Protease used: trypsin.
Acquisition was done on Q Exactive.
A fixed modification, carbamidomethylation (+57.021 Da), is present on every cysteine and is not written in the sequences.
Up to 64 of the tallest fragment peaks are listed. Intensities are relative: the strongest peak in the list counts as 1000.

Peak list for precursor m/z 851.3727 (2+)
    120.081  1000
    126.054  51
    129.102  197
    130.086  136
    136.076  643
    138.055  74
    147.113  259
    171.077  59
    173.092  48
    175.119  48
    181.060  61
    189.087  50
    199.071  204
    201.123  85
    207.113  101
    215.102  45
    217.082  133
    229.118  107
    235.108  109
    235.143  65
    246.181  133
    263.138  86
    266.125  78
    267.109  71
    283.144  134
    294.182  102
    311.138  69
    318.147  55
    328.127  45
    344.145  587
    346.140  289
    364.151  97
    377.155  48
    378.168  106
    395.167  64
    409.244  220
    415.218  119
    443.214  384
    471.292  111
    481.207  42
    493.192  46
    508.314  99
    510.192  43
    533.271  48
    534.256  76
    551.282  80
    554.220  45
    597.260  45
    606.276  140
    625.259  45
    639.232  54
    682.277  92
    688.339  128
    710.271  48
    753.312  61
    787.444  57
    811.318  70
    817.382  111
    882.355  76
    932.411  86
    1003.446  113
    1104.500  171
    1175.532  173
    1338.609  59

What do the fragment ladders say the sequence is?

Neutral precursor mass: 1700.731 Da, from m/z 851.3727 at charge 2+.

y series, reading in from the C-terminus, initial value water plus a proton (19.018):
y1 147.113: +128.095 = K
y2 294.182: +147.069 = F
y4 551.282: +257.100 = a mass that would fit A + W, or C(+57.02) + P, or E + Q
y5 688.339: +137.057 = H
y6 817.382: +129.043 = E
y7 932.411: +115.029 = D
y8 1003.446: +71.035 = A
y9 1104.500: +101.054 = T
y10 1175.532: +71.032 = A
Gap between the last y ion and the whole peptide (MH+): 526.21 = a gap that this step does not resolve

The b-ion series, read from the N-terminus, with a start of 1.007 (one proton):
b2 217.082: +216.075 = a mass that would fit D + T, or E + S
b3 364.151: +147.069 = F

Joining the ladders at b 364.151 and y 1175.532: 163.06 = Y

The steps fix <gap 216.075>FYATADEH<gap 257.100>FK, where a mass stands for residues that they leave open.

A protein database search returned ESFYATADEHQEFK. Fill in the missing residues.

216.075: ES, 216.075 by calculation
257.100: QE, 257.101 by calculation
Calculated mass 1700.732 Da; observed 1700.731 Da.

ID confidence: high
Interpreted peaks: imm(F) (120.081); y1-H2O (129.102); y1-NH3 (130.086); imm(Y) (136.076); y1 (147.113); int AT (173.092); a2 (189.087); b2-H2O (199.071); int SF-CO (207.113); b2 (217.082); int SF (235.108); int HQ (266.125); int EH (267.109); int FY-CO (283.144); y2 (294.182); int FY (311.138); b3-H2O (346.140); b3 (364.151); int EHQ-H2O (377.155); int EHQ (395.167); int DEHQ (510.192); y4-H2O (533.271); y4-NH3 (534.256); y4 (551.282); y5 (688.339); y6 (817.382); y7 (932.411); y8 (1003.446); y9 (1104.500); y10 (1175.532)